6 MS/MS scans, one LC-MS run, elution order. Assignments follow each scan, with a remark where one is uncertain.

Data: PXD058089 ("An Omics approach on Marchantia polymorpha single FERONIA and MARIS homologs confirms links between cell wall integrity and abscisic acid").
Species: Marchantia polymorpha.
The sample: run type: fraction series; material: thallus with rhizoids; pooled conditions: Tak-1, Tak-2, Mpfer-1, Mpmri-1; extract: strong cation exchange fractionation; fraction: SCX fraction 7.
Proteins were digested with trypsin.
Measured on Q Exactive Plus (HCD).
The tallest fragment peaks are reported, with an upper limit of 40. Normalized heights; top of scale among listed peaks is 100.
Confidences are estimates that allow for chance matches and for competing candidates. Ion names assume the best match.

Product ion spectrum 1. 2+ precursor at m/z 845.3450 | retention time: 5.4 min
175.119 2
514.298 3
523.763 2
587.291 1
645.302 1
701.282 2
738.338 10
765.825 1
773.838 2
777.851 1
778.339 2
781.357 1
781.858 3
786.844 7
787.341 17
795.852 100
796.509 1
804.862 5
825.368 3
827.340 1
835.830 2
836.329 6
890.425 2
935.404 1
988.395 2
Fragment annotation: nothing assigned
Putative peptide: unidentified

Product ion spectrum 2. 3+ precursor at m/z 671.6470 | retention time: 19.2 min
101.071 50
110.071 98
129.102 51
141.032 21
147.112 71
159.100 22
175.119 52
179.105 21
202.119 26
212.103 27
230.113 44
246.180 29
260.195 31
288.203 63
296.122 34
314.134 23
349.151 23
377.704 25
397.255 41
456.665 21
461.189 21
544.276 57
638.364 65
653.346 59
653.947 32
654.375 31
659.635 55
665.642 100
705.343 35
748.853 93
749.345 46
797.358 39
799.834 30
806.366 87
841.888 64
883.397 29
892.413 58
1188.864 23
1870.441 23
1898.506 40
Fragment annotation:
m/z 147.112: y1
m/z 260.195: y2
m/z 397.255: y3
m/z 705.343: y13(2+)
m/z 748.853: y14(2+)
m/z 806.366: y15(2+)
m/z 841.888: y16(2+)
m/z 892.413: y17(2+)
m/z 230.113: b2
m/z 129.102: y1-H2O
m/z 797.358: y15-H2O(2+)
m/z 883.397: y17-H2O(2+)
m/z 212.103: b2-H2O
m/z 314.134: b3-NH3
m/z 799.834: b16-H2O(2+)
m/z 101.071: a1
m/z 202.119: a2
m/z 665.642: precursor-H2O(3+)
m/z 110.071: immonium H
Putative peptide: QTTADSANSAHQTTSDHLK [90%]
Modified residues: none; Monoisotopic mass: 2011.9195 Da; Taxon: Marchantia polymorpha

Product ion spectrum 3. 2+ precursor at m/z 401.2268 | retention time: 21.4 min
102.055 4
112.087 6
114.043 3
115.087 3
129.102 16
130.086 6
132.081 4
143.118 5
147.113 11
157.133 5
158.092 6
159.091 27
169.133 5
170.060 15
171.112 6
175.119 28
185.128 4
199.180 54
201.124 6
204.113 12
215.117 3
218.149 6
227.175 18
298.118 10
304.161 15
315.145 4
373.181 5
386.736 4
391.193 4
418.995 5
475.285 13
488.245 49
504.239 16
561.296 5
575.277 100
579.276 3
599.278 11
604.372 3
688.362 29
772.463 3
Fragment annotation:
m/z 175.119: y1
m/z 304.161: y2
m/z 504.239: y4
m/z 575.277: y5
m/z 688.362: y6
m/z 227.175: b2
m/z 158.092: y1-NH3
m/z 199.180: a2
m/z 157.133: int. LA-CO
m/z 185.128: int. LA
m/z 102.055: immonium E
m/z 112.087: immonium R-NH3
Putative peptide: ILAAEER [45%]; or ILAEAER [40%]; or LLAAEER [5%]

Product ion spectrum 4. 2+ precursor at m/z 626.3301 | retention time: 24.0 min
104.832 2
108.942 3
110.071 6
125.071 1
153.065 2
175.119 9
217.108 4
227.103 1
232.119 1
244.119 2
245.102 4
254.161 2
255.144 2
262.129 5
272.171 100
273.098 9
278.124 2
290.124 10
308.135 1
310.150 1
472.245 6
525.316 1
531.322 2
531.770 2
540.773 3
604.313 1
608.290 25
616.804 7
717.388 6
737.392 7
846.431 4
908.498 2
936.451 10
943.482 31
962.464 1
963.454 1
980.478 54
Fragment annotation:
m/z 175.119: y1
m/z 272.171: y2
m/z 525.316: b5
m/z 737.392: b7
m/z 980.478: b10
m/z 254.161: y2-H2O
m/z 255.144: y2-NH3
m/z 962.464: b10-H2O
m/z 963.454: b10-NH3
Putative peptide: TPAVRPDGADPR [60%]

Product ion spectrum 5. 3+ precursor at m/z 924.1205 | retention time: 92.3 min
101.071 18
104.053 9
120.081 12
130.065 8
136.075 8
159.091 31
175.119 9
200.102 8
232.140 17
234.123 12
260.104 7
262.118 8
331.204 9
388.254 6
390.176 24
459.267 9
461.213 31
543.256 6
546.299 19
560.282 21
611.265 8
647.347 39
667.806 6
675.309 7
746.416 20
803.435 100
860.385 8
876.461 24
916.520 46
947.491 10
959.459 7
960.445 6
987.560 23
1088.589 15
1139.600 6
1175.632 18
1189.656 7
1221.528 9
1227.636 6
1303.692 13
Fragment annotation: nothing assigned
Putative peptide: no peptide assigned

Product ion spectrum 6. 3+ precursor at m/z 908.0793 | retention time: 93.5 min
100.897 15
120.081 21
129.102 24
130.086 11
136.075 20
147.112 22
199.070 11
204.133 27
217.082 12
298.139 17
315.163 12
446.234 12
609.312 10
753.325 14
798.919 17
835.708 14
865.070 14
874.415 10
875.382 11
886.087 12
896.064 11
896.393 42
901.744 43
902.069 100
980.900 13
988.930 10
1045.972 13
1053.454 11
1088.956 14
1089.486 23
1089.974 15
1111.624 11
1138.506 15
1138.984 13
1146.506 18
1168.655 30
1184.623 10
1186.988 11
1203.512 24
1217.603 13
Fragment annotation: nothing assigned
Putative peptide: unidentified